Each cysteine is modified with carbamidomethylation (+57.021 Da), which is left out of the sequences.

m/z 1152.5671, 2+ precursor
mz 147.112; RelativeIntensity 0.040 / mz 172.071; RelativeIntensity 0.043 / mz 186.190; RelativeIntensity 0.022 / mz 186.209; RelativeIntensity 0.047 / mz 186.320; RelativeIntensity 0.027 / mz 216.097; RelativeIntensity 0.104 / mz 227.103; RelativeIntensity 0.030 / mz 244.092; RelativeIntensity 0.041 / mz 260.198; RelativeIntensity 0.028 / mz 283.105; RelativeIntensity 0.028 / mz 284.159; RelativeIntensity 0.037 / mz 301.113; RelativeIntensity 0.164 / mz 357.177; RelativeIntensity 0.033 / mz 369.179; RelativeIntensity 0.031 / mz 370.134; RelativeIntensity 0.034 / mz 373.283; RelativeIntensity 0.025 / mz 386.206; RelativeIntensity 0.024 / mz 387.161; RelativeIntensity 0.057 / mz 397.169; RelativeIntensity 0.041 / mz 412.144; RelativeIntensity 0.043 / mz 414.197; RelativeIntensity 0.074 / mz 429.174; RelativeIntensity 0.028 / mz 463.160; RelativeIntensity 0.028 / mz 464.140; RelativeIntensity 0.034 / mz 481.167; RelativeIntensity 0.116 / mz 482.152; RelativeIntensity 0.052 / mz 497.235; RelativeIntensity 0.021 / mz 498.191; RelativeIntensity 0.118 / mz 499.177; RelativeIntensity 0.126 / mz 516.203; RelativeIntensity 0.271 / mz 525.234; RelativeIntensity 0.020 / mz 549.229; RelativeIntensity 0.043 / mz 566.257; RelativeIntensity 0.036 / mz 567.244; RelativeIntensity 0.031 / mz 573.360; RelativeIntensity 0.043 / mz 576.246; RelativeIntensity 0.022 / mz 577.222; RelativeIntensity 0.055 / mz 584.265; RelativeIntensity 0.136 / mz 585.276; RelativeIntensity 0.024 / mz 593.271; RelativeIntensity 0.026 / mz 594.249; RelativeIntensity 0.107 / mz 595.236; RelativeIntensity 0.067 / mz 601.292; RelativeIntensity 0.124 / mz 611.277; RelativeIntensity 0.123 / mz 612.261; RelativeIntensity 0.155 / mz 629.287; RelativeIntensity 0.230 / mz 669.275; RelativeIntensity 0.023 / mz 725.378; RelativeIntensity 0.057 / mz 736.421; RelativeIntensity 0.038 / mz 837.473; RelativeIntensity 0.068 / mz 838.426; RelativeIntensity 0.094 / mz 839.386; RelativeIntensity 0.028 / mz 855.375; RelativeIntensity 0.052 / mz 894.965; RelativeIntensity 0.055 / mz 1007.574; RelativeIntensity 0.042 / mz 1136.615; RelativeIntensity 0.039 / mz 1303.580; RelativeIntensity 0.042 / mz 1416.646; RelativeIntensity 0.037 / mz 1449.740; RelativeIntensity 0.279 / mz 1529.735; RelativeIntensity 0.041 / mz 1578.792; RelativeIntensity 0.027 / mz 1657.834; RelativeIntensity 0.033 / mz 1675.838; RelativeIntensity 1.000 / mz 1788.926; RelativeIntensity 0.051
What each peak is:
  147.112 y1
  172.071 int. GN
  216.097 b2
  227.103 int. PE
  244.092 int. NE
  260.198 y2
  283.105 int. GNE-H2O
  301.113 int. GNE
  357.177 int. NEI
  370.134 b4-NH3
  373.283 y3
  387.161 b4
  414.197 int. GNEI
  429.174 int. QGNE
  498.191 b5-H2O
  499.177 b5-NH3
  516.203 b5
  573.360 y5
  601.292 a6
  611.277 b6-H2O
  612.261 b6-NH3
  629.287 b6
  669.275 int. PEPSEE
  725.378 y13 2+
  736.421 y6
  837.473 y7
  838.426 y15 2+
  855.375 b8
  894.965 y16 2+
  1007.574 y9
  1136.615 y10
  1449.740 y13
  1578.792 y14
  1657.834 y15-H2O
  1675.838 y15
  1788.926 y16
Peptide: SQGNEIPEPSEEGITYAELLK, probability 0.99
Mods: none | Chemical formula: C100H158N24O38 | Precursor mass error: +1.2 ppm | Explained intensity: 75% | Backbone bonds with an ion: 14 of 20 | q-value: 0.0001 | Precursor neutral mass: 2303.120 Da

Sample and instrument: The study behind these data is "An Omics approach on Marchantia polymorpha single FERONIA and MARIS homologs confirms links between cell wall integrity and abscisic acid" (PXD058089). Sampled organism(s): Marchantia polymorpha. Recorded for this sample: run type: fraction series; material: thallus with rhizoids; pooled conditions: Tak-1, Tak-2, Mpfer-1, Mpmri-1; extract: strong cation exchange fractionation; fraction: SCX fraction 5. Proteins were proteolysed with trypsin. MS/MS on Q Exactive Plus, fragmentation by HCD.